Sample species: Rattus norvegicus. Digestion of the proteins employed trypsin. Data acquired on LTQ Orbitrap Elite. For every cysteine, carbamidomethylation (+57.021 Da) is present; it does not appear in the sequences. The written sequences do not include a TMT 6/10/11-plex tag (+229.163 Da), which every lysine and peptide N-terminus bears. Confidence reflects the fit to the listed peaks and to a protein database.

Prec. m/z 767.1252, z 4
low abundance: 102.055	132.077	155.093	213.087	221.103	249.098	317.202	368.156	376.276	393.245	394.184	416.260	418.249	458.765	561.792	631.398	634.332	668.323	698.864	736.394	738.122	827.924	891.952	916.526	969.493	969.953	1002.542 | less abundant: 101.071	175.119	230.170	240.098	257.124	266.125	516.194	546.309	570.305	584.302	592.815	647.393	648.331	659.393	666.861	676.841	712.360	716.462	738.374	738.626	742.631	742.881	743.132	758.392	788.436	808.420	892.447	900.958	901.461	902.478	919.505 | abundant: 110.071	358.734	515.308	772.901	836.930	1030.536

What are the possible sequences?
{"STQLENQHQGAPDTSDLMS[+79.9663]PSKR": "99%"}

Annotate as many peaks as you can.
101.071 is Imm-Q, 102.055 is Imm-E, 110.071 is Imm-H, 175.119 is y1, 213.087 is PD internal, 230.170 is whole tag, 257.124 is QGA internal, 266.125 is QH internal, 317.202 is b1, 358.734 is y4²⁺, 393.245 is y5-H3PO4²⁺, 394.184 is QHQ internal, 418.249 is b2, 458.765 is y6-H3PO4²⁺, 515.308 is y7-H3PO4²⁺, 516.194 is PDTSD internal, 546.309 is b3, 584.302 is b8²⁺, 631.398 is a4, 648.331 is b9²⁺, 659.393 is b4, 666.861 is y10-H3PO4²⁺, 668.323 is b10-NH3²⁺, 676.841 is b10²⁺, 712.360 is b11²⁺, 716.462 is y4, 742.631 is parent-H3PO4⁴⁺, 742.881 is parent-H3PO4⁴⁺ 13C, 743.132 is parent-H3PO4⁴⁺ 13C2, 772.901 is y12-H3PO4²⁺, 788.436 is b5, 808.420 is y13-H3PO4²⁺, 836.930 is y14-H3PO4²⁺, 900.958 is y15-H3PO4²⁺, 901.461 is y15-H3PO4²⁺ 13C, 902.478 is b6, 916.526 is y6-H3PO4, 969.493 is y16-H3PO4²⁺, 969.953 is b16²⁺, 1002.542 is a7, 1030.536 is b7

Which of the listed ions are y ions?
y1 and y4.

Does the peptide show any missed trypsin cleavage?
1, after K22.

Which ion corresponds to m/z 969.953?
The annotation at m/z 969.953 is b16²⁺, which stands for the first 16 residues (STQLENQHQGAPDTSD), charge 2+.

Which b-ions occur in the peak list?
b1, b2, b3, b4, b5, b6, b7, b8, b9, b10, b11 and b16.